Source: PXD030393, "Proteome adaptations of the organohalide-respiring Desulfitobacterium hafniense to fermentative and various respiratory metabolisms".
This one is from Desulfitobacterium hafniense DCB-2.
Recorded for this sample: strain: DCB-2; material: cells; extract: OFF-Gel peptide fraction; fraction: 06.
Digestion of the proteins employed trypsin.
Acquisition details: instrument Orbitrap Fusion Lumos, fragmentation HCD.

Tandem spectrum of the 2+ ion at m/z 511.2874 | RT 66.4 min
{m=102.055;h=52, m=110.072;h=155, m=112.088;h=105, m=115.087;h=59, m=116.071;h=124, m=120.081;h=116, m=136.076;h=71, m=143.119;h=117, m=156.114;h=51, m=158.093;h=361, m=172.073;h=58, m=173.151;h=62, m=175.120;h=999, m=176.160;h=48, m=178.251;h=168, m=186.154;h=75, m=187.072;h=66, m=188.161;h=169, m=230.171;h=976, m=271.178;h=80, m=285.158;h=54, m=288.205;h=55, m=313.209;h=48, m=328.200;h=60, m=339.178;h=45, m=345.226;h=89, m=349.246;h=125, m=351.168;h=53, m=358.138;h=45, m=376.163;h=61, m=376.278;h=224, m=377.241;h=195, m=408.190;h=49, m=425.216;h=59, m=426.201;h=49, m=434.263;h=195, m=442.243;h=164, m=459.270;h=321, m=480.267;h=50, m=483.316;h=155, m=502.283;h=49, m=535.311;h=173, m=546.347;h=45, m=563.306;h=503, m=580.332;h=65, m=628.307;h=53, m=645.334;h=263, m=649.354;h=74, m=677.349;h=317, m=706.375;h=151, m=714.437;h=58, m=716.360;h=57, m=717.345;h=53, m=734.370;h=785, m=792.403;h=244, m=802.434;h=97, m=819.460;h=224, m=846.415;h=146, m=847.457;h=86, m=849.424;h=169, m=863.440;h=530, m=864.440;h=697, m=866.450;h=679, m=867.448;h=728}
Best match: [+229.1629]-FGENGLR
How sure: secure, 99%
Mods: a TMT 6/10/11-plex tag on the N-terminus; Chemical formula: C42[13C]4H73N12[15N]O13; Theoretical neutral mass: 1020.5555 Da; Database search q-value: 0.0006; Source protein: DEAD/DEAH box helicase domain protein (Dhaf_0631, B8FV51); Organism: Desulfitobacterium hafniense; Neutral mass: 1020.560 Da
Fragment assignments:
m/z 175.120: y1
m/z 288.205: y2
m/z 345.226: y3
m/z 459.270: y4
m/z 645.334: y6
m/z 377.241: b1
m/z 434.263: b2
m/z 563.306: b3
m/z 677.349: b4
m/z 734.370: b5
m/z 847.457: b6
m/z 158.093: y1-NH3
m/z 271.178: y2-NH3
m/z 328.200: y3-NH3
m/z 442.243: y4-NH3
m/z 628.307: y6-NH3
m/z 716.360: b5-H2O
m/z 717.345: b5-NH3
m/z 349.246: a1
m/z 535.311: a3
m/z 649.354: a4
m/z 706.375: a5
m/z 819.460: a6
m/z 502.283: p-H2O²⁺
m/z 172.073: NG internal
m/z 187.072: GE internal
m/z 285.158: NGL internal
m/z 358.138: GENG internal
m/z 102.055: imm(E)
m/z 112.088: imm(R-NH3)
m/z 120.081: imm(F)
m/z 230.171: tag ion